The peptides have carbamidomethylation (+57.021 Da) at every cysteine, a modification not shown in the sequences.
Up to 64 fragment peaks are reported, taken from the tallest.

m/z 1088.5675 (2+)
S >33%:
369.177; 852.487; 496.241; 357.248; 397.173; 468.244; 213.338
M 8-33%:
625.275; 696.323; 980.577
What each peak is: y3 (357.248), y8 (852.487), y9 (980.577), b4 (397.173), b5 (496.241), b6 (625.275), a4 (369.177), a5 (468.244)
Candidate: (-17.03)-QGDIVESGAGADIKPGNNLPLK [90%]
Modified residues: cyclisation to pyroglutamate on the N-terminus
Monoisotopic mass: 2175.1172 Da
Precursor error: +1.5 ppm
Intensity explained: 88%
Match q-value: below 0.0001
Observed mass: 2175.120 Da
Residues the ladder does not order: Q1-I4, S7-I13, P15-L19, P20-K22

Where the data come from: The sample was taken from Microbacterium sp. Conditions of this sample: strain: Viu2A. The protease used was trypsin. The data come from Q Exactive HF.